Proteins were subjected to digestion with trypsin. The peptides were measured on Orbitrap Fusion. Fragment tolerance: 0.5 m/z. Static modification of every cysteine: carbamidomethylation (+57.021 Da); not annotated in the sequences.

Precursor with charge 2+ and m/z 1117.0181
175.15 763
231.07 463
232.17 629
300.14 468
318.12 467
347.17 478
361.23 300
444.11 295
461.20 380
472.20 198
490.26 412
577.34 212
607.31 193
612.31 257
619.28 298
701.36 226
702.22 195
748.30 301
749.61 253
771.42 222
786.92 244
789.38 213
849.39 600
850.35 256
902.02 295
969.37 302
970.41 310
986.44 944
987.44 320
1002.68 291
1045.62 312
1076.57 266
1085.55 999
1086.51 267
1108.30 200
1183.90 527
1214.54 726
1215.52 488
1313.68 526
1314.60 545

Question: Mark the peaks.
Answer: 175.15 y1 | 231.07 b2 | 300.14 b3-H2O | 318.12 b3 | 361.23 y3 | 472.20 y4-H2O | 490.26 y4 | 607.31 a6 | 619.28 y5 | 748.30 y6 | 749.61 y13++ | 789.38 b8-H2O | 849.39 y7 | 850.35 y7 M+1 | 902.02 y16++ | 969.37 y8-NH3 | 986.44 y8 | 987.44 y8 M+1 | 1085.55 y9 | 1086.51 y9 M+1 | 1108.30 p-H2O++ | 1214.54 y10 | 1215.52 y10 M+1 | 1313.68 y11 | 1314.60 y11 M+1

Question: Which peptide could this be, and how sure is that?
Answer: TESLGM(+15.99)TALVEVHTEEEADR (confidence 99%)

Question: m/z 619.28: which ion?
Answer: The peak at m/z 619.28 belongs to y5, i.e. the last 5 residues (EEADR), charge 1+.